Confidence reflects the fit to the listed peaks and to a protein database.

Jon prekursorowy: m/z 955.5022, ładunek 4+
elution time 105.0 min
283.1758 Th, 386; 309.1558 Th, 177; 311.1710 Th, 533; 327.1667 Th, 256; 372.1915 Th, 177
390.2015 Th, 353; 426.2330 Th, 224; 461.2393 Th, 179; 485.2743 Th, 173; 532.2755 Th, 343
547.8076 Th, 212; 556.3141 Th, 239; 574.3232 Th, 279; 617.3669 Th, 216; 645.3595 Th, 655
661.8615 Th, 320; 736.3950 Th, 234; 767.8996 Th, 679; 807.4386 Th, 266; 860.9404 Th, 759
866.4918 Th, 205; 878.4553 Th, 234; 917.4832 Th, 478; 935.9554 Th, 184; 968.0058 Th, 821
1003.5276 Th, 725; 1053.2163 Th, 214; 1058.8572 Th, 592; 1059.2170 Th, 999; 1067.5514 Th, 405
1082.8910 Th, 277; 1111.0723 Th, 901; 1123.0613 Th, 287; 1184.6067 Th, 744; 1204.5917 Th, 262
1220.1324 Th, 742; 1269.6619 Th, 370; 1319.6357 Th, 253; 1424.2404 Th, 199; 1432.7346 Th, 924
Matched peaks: 309.1558 = internal-PTQ-H2O | 311.1710 = internal-PGGV | 327.1667 = internal-PTQ | 372.1915 = b3-H2O | 390.2015 = b3 | 426.2330 = internal-VPTQ | 485.2743 = b4-H2O | 547.8076 = y9 2+ | 556.3141 = b5-H2O | 574.3232 = b5 | 617.3669 = a6 | 645.3595 = b6 | 661.8615 = y11 2+ | 767.8996 = y13 2+ | 860.9404 = y14 2+ | 866.4918 = y7 | 917.4832 = y15 2+ | 968.0058 = y16 2+ | 1003.5276 = y17 2+ | 1067.5514 = y18 2+ | 1111.0723 = y19 2+ | 1184.6067 = y20 2+ | 1220.1324 = y21 2+ | 1269.6619 = y22 2+ | 1424.2404 = y25-NH3 2+ | 1432.7346 = y25 2+
Candidate: ELFLAAPGGVPTQVAFSQATLWPDLDLDREHGVIR
Probability correct: 99%
PTMs: none
Elemental formula: C174H268N46O51
Calculated monoisotopic mass: 3817.9792 Da
Precursor mass error: +0.1 ppm
Cleavages seen: 17 of 34
From protein: Dihydroxy-acid dehydratase (ilvD, A1B673)
Protein positions: 377-411
Organism: Paracoccus denitrificans
Precursor neutral mass: 3817.980 Da

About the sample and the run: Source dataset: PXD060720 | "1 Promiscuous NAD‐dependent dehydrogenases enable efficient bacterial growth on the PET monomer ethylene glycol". Derived from Paracoccus denitrificans SD1. Conditions of this sample: material: cells. The proteins underwent trypsin digestion. The spectra come from Orbitrap Exploris 480, and fragmentation was by HCD.